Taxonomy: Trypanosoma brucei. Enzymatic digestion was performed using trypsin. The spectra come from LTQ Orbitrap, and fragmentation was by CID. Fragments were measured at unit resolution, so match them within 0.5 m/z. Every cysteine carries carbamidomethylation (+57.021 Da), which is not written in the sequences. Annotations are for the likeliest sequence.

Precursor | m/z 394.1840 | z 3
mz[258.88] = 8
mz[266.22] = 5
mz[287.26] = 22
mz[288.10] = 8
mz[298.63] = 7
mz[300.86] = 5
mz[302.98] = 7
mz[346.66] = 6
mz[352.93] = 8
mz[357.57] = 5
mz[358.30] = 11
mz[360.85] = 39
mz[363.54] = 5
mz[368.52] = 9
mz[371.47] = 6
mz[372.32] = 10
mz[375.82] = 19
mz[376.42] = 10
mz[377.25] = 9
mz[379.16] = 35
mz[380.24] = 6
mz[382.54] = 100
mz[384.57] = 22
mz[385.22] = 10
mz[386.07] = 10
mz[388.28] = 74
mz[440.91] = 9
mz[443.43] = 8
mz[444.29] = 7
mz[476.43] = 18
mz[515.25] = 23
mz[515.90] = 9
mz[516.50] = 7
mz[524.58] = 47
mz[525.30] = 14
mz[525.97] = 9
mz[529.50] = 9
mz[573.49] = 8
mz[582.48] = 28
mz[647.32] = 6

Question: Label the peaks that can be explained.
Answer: 379.16 -> y_3, 287.26 -> y_5²⁺, 360.85 -> y_6²⁺, 440.91 -> y_7²⁺, 476.43 -> y_8²⁺, 647.32 -> b_6-H2O, 388.28 -> p-H2O³⁺, 380.24 -> y_3 iso1

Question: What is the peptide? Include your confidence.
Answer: QTACFGHFGR, probability 98%